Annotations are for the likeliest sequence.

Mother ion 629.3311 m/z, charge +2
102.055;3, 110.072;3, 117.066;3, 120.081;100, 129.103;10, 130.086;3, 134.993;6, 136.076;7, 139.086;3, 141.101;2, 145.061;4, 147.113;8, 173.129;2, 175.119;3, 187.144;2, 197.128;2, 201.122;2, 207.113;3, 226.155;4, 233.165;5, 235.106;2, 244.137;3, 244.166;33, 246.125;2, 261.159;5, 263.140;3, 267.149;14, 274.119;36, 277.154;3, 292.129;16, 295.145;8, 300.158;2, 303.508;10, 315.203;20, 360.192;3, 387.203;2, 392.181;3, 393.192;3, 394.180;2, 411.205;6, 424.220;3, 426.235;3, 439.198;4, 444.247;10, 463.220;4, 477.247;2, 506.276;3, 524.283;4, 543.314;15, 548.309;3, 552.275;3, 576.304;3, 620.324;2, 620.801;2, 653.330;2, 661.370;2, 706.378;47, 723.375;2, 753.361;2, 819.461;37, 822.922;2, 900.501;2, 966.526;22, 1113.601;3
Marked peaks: 102.055 = Imm-E | 117.066 = a2+ | 120.081 = Imm-F | 129.103 = y1-H2O+ | 130.086 = y1-NH3+ | 136.076 = Imm-Y | 145.061 = b2+ | 147.113 = y1+ | 207.113 = internal SF-CO | 226.155 = y2-H2O+ | 233.165 = internal FL-CO | 235.106 = internal SF | 244.166 = y2+ | 261.159 = internal FL | 263.140 = internal YV | 267.149 = internal FF-CO | 274.119 = b3-H2O+ | 277.154 = internal LY | 292.129 = b3+ | 295.145 = internal FF | 300.158 = internal VEA | 315.203 = y3+ | 392.181 = internal YVE | 411.205 = a4+ | 426.235 = y4-H2O+ | 439.198 = b4+ | 444.247 = y4+ | 463.220 = internal YVEA | 543.314 = y5+ | 620.324 = parent-H2O++ | 706.378 = y6+ | 819.461 = y7+ | 966.526 = y8+ | 1113.601 = y9+
Putative peptide: GSFFLYVEAPK
Posterior probability: 99%
Close rivals: n/a
Mods: none
Precursor mass error: +2.8 ppm
Intensity explained: 84%
Backbone bonds with an ion: 9 of 10
Precursor neutral mass: 1256.648 Da

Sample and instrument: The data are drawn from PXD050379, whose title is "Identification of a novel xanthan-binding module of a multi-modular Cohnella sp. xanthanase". The sample was sourced from Cohnella sp. Conditions of this sample: strain: 56 VKM B-36720; genome: JAZDQE000000000; material: culture supernatant (secretome); extract: in-gel tryptic digest. Proteins were cut into peptides with trypsin. Instrument = Q Exactive HF; fragmentation = HCD.